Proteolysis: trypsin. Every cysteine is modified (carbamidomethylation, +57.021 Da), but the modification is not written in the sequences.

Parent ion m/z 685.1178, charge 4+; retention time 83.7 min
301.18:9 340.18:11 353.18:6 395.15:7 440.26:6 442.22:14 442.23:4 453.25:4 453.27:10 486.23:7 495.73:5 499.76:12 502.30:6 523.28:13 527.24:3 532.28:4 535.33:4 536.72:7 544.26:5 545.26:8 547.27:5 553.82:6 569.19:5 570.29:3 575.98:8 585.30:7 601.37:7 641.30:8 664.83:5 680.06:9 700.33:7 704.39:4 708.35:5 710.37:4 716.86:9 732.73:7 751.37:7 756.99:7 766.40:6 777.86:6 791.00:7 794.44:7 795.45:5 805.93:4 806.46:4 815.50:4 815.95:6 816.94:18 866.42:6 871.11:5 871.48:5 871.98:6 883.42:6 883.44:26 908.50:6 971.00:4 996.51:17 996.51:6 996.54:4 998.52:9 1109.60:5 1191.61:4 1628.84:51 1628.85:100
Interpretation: VGNCLPLELIPVGTMVHNIELHPGK, probability 90%
Modifications: only the fixed ones
Precursor error: -1.2 ppm
Matched intensity: 37%
Backbone bonds with an ion: 8 of 24
Measured neutral mass: 2736.442 Da
Assigned peaks:
| m/z | ion |
|---|---|
| 301.18 | y3 |
| 453.27 | internal-LPLE |
| 486.23 | internal-PVGTM |
| 544.26 | b5 |
| 641.30 | b6 |
| 708.35 | y13-NH3(2+) |
| 716.86 | y13(2+) |
| 766.40 | y14(2+) |
| 805.93 | y15-H2O(2+) |
| 866.42 | b8-NH3 |
| 871.48 | y16(2+) |
| 871.98 | y16(2+) iso1 |
| 883.44 | b8 |
| 996.51 | b9 |
| 1109.60 | b10 |
| 1628.85 | y15 |